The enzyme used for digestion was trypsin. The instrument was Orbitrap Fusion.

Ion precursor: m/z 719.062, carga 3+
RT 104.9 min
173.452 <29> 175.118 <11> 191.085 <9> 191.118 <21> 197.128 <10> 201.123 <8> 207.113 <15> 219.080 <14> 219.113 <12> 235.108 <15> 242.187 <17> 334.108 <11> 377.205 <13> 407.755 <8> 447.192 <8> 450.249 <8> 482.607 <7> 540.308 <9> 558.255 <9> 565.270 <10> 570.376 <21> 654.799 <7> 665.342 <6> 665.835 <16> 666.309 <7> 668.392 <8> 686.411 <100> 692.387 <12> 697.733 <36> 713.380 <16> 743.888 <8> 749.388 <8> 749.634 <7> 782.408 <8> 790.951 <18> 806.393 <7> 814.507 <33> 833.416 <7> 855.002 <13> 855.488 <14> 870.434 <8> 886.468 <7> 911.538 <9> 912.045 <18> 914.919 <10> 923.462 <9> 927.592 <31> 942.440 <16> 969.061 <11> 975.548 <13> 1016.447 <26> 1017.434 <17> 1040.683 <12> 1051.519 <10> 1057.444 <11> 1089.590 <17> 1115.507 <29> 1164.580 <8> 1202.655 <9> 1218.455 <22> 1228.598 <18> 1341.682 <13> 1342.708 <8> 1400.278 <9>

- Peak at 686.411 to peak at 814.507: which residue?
  The difference is 128.096, which corresponds to lysine (K), residue mass 128.095.

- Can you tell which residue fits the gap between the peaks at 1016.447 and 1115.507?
  With a residue mass of 99.068, valine (V) matches the gap of 99.060.

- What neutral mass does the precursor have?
  Neutral mass = 3 × (m/z − 1.00728) = 2154.164 Da.

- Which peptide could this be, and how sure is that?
  M[+15.9949]ADIKYYDVILKPVITEK
Match probability: 99%

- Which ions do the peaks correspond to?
  686.41 y6 | 697.73 precursor-CH4SO(3+) | 814.51 y7 | 927.59 y8 | 1115.51 b9 | 1016.45 b8 | 570.38 y10(2+) | 790.95 y13(2+) | 912.05 y15(2+) iso1 | 1228.60 b10 | 242.19 int IK | 713.38 precursor-NH3(3+) | 219.08 b2 | 1341.68 b11 | 855.00 y14(2+) | 377.21 y3 | 1040.68 y9 | 334.11 b3 | 969.06 y16(2+) | 197.13 int PV | 1051.52 b9-CH4SO | 911.54 y15(2+) | 191.09 a2 | 558.26 b9(2+) | 540.31 int PVITE | 447.19 b4 | 407.76 y7(2+) | 668.39 y6-H2O

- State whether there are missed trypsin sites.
  1 missed: after K5.

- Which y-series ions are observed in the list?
  y3, y6, y7, y8, y9, y10, y13, y14, y15 and y16.

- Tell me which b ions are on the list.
  b2, b3, b4, b8, b9, b10 and b11.